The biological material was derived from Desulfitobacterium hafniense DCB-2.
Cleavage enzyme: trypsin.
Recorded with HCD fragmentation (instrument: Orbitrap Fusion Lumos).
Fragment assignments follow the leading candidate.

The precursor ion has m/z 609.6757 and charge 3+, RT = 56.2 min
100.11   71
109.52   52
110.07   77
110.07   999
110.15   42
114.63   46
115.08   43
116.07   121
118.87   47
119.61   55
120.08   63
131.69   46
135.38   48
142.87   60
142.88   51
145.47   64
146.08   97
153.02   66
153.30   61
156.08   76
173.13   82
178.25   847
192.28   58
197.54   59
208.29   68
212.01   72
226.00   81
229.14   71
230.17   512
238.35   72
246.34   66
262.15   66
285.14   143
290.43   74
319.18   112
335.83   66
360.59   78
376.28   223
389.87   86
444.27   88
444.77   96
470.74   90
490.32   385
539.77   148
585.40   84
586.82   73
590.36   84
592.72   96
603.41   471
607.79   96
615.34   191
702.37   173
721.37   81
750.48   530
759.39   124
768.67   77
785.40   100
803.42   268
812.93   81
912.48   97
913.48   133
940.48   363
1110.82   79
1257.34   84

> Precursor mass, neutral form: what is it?
By the relation M = (m/z − 1.00728) × 3, M is 1826.005 Da.

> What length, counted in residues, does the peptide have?
11 residues long.

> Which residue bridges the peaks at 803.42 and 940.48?
The peaks are 137.06 apart, matching histidine (H) with residue mass 137.06.

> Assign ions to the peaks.
y(1) +K[+229.1629] 376.28
y(2) +N 490.32
y(3) +L 603.41
y(4) +F 750.48
y(5)^2 +H 444.27
b(3) +[+229.1629]-QQE 615.34
b(4) +S 702.37
b(5) +T 803.42
b(6) +H 940.48
b(6)^2 470.74
y(3)-H2O 585.40
b(5)-H2O 785.40
a(6) 912.48
int. HF 285.14
Imm-H 110.07
Imm-F 120.08
intact tag 230.17
y(5)^2 13C 444.77

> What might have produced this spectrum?
[+229.1629]-QQESTHHFLNK[+229.1629] - 0.99

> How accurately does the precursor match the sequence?
The mass error is +11.6 ppm, as the calculated m/z is 609.6686.

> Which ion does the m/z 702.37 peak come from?
m/z 702.37 represents b(4), namely the first 4 residues (QQES), charge 1+.

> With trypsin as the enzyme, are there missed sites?
No missed sites.